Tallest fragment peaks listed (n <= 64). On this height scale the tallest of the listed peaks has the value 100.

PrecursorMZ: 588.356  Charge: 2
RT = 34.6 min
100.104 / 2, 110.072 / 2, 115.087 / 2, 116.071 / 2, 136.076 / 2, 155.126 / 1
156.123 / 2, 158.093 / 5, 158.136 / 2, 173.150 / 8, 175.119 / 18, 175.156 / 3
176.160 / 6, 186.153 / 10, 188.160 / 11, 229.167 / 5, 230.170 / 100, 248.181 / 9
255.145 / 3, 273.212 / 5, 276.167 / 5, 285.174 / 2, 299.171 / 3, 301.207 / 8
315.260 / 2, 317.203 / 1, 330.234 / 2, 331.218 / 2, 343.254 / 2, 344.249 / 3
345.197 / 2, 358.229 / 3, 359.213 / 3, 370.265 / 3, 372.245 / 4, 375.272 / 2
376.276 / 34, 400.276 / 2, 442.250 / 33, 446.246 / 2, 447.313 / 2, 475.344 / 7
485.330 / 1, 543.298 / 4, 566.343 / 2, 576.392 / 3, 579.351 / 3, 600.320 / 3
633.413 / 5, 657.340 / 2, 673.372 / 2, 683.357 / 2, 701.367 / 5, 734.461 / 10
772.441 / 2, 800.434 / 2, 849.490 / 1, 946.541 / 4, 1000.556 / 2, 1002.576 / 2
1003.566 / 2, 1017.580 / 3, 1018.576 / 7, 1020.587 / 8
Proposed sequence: [TMT6plex]-PDTGTVK[TMT6plex]
Certainty: 99%
Runners-up: nothing close
Modified residues: a TMT 6/10/11-plex tag on the N-terminus and a TMT 6/10/11-plex tag on K7
Molecular formula: C46[13C]8H92N10[15N]2O16
Matched intensity: 54%
Cleavages seen: 6 of 6
Precursor neutral mass: 1174.697 Da
Marked peaks: 376.276 is y1, 475.344 is y2, 576.392 is y3, 633.413 is y4, 734.461 is y5, 849.490 is y6, 442.250 is b2, 543.298 is b3, 600.320 is b4, 701.367 is b5, 800.434 is b6, 683.357 is b5-H2O, 673.372 is a5, 772.441 is a6, 579.351 is p-H2O++, 230.170 is intact tag

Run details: The sample was prepared from Emiliania huxleyi. The peptides come from proteins digested with trypsin. Instrument: Q Exactive HF (fragmentation by HCD).